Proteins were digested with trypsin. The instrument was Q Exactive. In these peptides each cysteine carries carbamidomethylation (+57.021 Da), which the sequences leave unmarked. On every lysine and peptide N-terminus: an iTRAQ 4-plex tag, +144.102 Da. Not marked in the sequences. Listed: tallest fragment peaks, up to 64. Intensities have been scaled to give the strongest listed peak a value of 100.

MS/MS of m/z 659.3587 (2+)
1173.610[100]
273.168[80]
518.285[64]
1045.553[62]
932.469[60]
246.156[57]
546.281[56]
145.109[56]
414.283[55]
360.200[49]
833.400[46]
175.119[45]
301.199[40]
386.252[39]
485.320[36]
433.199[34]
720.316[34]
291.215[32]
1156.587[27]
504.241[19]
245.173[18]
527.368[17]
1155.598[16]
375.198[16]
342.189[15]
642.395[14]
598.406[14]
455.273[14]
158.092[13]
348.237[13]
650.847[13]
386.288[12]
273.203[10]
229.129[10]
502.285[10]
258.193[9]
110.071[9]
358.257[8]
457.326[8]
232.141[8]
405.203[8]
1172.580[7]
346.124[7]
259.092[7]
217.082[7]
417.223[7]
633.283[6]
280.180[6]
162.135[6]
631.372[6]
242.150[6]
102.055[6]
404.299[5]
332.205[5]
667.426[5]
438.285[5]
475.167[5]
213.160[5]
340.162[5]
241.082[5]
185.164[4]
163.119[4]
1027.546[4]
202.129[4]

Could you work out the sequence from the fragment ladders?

With a charge of 2+, the precursor at m/z 659.3587 amounts to 1316.703 Da as a neutral molecule.

y ions in order from the C-terminus, measured from water plus a proton (19.018):
y1 175.119: +156.101 = R
y2 246.156: +71.037 = A
y3 375.198: +129.042 = E
y4 504.241: +129.043 = E
y5 633.283: +129.042 = E
y6 720.316: +87.033 = S
y7 833.400: +113.084 = L/I
y8 932.469: +99.069 = V
y9 1045.553: +113.084 = L/I
MH+ minus the last y ion: 272.16 = Q with the terminal +144.10

b series (read from the N-terminus; start 1.007, a proton):
b1 273.168: +272.161 = Q with the terminal +144.10
b2 386.252: +113.084 = L/I
b3 485.320: +99.068 = V
b4 598.406: +113.086 = L/I

matched_peptide = QIVLSEEEAR; calculated_mass = 1316.706 Da. The ladders do not distinguish L from I.

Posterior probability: 0.99
Peak identities: 175.119 y1 | 246.156 y2 | 375.198 y3 | 504.241 y4 | 633.283 y5 | 720.316 y6 | 833.400 y7 | 932.469 y8 | 1045.553 y9 | 273.168 b1 | 386.252 b2 | 485.320 b3 | 598.406 b4 | 158.092 y1-NH3 | 229.129 y2-NH3 | 1027.546 y9-H2O | 667.426 b5-H2O | 245.173 a1 | 358.257 a2 | 457.326 a3 | 650.847 p-NH3++ | 185.164 internal IV-CO | 213.160 internal IV | 217.082 internal SE | 241.082 internal EE-H2O | 259.092 internal EE | 346.124 internal SEE | 475.167 internal SEEE | 102.055 imm(E) | 145.109 whole tag